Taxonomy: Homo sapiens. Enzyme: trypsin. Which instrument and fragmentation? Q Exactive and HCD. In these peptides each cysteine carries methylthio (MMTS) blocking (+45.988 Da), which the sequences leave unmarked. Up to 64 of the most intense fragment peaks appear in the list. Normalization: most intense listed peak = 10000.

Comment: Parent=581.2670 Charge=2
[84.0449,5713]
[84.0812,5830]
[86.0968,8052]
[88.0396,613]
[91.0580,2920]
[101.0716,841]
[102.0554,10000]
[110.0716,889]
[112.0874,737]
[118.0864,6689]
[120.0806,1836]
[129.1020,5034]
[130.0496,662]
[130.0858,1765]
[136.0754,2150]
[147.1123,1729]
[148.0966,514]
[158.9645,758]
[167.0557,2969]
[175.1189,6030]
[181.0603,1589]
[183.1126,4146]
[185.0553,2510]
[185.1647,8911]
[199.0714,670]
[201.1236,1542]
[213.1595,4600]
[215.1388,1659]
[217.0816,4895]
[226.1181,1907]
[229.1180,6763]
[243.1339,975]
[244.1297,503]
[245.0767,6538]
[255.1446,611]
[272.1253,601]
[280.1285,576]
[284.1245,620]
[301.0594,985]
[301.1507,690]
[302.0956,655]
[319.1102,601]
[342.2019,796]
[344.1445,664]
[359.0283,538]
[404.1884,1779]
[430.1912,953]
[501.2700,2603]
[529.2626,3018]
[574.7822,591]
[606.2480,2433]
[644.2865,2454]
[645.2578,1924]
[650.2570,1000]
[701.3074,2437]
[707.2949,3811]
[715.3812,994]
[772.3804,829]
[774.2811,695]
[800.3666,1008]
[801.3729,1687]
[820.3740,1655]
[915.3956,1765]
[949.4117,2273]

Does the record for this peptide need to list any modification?
No.

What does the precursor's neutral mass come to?
1160.519 Da, from (m/z − 1.00728) × 2.

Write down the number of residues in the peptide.
The peptide has 11 residues.

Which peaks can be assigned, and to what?
84.0449 → Imm-E-H2O
84.0812 → Imm-K-NH3
88.0396 → Imm-D
102.0554 → Imm-E
118.0864 → y1
229.1180 → y2-H2O
284.1245 → b3-NH3
301.1507 → b3
344.1445 → y3-H2O
430.1912 → b4
529.2626 → b5
644.2865 → b6
701.3074 → b7
772.3804 → a8
800.3666 → b8
915.3956 → b9

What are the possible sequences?
- KGDEVDGVDEV [high]

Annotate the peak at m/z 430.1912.
That peak, m/z 430.1912, is b4: the first 4 residues (KGDE), charge 1+.

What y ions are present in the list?
y1.

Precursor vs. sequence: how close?
Expected m/z 581.2671; deviation -0.2 ppm.

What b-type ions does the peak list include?
b3, b4, b5, b6, b7, b8 and b9.